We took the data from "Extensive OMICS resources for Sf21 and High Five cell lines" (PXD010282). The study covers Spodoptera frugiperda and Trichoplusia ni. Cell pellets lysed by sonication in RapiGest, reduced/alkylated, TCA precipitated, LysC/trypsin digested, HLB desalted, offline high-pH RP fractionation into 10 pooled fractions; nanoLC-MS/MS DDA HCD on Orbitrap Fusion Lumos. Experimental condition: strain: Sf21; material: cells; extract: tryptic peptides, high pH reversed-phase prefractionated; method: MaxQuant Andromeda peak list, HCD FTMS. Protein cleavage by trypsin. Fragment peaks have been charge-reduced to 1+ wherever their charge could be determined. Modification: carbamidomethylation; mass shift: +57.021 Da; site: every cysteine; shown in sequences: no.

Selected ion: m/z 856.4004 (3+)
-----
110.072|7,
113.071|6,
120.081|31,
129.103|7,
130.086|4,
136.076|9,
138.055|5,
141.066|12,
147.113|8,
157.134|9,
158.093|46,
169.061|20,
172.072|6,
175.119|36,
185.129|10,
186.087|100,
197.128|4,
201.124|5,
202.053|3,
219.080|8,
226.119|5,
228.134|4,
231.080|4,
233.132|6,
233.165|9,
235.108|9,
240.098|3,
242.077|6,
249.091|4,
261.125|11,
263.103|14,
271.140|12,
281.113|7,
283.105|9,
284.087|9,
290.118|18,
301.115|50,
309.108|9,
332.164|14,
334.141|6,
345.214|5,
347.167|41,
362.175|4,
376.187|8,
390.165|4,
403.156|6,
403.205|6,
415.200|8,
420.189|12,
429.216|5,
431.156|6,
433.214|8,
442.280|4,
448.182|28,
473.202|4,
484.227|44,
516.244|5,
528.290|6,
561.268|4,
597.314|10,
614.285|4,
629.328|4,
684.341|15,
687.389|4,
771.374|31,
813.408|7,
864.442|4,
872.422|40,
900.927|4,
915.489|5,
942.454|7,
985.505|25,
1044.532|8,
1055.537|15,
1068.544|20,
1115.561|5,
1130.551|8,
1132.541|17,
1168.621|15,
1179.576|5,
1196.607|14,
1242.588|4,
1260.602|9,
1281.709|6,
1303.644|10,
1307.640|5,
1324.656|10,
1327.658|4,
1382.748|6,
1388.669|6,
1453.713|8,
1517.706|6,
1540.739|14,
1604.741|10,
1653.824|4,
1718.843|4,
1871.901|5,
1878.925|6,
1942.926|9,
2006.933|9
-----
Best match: NADFIAAM[+15.9949]LSEQQM[+15.9949]LTSSIHGDR
ID confidence: 0.99
Molecular formula: C106H171N31O39S2
Intensity explained: 73%
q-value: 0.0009
Neutral mass: 2566.179 Da
Order taken from the database: N1-A2, A6-L9, G21-D22
Identified fragments:
175.119	y1
347.167	y3
484.227	y4
597.314	y5
684.341	y6
771.374	y7
872.422	y8
985.505	y9
1132.541	y10
1260.602	y11
1388.669	y12
1517.706	y13
1604.741	y14
2006.933	y18
186.087	b2
301.115	b3
448.182	b4
561.268	b5
1068.544	y10-64
1196.607	y11-64
1242.588	y11-18
1324.656	y12-64
1453.713	y13-64
1540.739	y14-64
1653.824	y15-64
1871.901	y17-64
1942.926	y18-64
169.061	b2-17
283.105	b3-18
284.087	b3-17
431.156	b4-17
158.093	a2
420.189	a4
157.134	internal-IA-28
185.129	internal-IA
201.124	internal-LS
219.080	internal-AM[+15.9949]
233.132	internal-M[+15.9949]L-28
235.108	internal-DF-28
261.125	internal-M[+15.9949]L
263.103	internal-DF
290.118	internal-AAM[+15.9949]
332.164	internal-AM[+15.9949]L
334.141	internal-ADF
362.175	internal-M[+15.9949]LT
376.187	internal-DFI
403.205	internal-IAAM[+15.9949]
473.202	internal-SEQQ
110.072	H immonium
120.081	F immonium